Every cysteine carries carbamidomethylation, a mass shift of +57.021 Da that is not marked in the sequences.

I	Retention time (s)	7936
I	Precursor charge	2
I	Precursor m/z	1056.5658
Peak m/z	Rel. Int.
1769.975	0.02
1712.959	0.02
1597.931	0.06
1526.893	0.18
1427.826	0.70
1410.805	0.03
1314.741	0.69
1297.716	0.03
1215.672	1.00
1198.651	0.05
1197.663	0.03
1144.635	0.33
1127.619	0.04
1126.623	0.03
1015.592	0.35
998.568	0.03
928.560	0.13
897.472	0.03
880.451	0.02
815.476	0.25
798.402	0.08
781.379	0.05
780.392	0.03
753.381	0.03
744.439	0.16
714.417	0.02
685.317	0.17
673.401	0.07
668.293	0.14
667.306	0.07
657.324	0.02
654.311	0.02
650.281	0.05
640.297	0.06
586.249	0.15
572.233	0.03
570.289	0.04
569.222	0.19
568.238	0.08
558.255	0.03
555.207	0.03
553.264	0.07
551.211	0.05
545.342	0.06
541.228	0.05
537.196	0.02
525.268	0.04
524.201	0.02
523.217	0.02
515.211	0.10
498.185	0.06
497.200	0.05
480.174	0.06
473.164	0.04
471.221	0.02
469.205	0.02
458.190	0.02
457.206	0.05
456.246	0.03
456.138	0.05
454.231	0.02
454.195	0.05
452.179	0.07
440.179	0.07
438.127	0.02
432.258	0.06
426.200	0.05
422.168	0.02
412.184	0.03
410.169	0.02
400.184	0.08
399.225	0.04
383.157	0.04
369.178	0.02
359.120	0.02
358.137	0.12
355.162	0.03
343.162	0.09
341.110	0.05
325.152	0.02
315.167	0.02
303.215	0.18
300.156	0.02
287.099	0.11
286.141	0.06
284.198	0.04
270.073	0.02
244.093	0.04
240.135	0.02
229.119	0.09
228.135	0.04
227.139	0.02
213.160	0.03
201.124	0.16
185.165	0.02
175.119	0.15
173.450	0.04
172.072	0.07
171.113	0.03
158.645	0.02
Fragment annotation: y1 +R 175.12 | y2 +K 303.22 | y3 +E 432.26 | y4 +I 545.34 | y5 +Q 673.40 | y6 +A 744.44 | y7 +A 815.48 | y8 +I 928.56 | y9 +S 1015.59 | y10 +E 1144.64 | y11 +A 1215.67 | y12 +V 1314.74 | y13 +L 1427.83 | y13 2+ 714.42 | y14 +V 1526.89 | y15 +A 1597.93 | y16 +D 1712.96 | y17 +G 1769.98 | b2 +DL 229.12 | b3 +N 343.16 | b4 +G 400.18 | b5 +D 515.21 | b6 +A 586.25 | b7 +V 685.32 | b8 +L 798.40 | b9 +V 897.47 | y9-NH3 998.57 | y10-H2O 1126.62 | y10-NH3 1127.62 | y11-H2O 1197.66 | y11-NH3 1198.65 | y12-NH3 1297.72 | y13-NH3 1410.81 | b3-H2O 325.15 | b4-NH3 383.16 | b5-H2O 497.20 | b5-NH3 498.19 | b6-H2O 568.24 | b6-NH3 569.22 | b7-H2O 667.31 | b7-NH3 668.29 | b8-H2O 780.39 | b8-NH3 781.38 | b9-NH3 880.45 | a2 201.12 | a3 315.17 | a6 558.26 | a7 657.32 | int. AV 171.11 | int. NG 172.07 | int. VL-CO 185.17 | int. VL 213.16 | int. LN 228.14 | int. GDA 244.09 | int. AVL 284.20 | int. DAV 286.14 | int. NGD 287.10 | int. VAE 300.16 | int. NGDA 358.14 | int. DAVL 399.23
Assignment: DLNGDAVLVAESIAAQIEKR
ID confidence: very high, 99%
Modifications: none; Formula: C90H154N26O32; Mass error: -2.5 ppm; Matched intensity: 83%; Cleavages seen: 18 of 19; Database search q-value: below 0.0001; Source protein: Small ribosomal subunit protein uS3 (rpsC, Q8RIG1); Protein's organism: Fusobacterium nucleatum

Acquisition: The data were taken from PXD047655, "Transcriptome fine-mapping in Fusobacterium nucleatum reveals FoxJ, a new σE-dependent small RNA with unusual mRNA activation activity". In terms of species, the sample is from Fusobacterium nucleatum subsp. nucleatum ATCC 23726. Sample details: strain: ATCC 23726; material: cells; genome: NZ_CP028109.1. Proteins were cut into peptides with trypsin. Instrument = Orbitrap Fusion; fragmentation = HCD.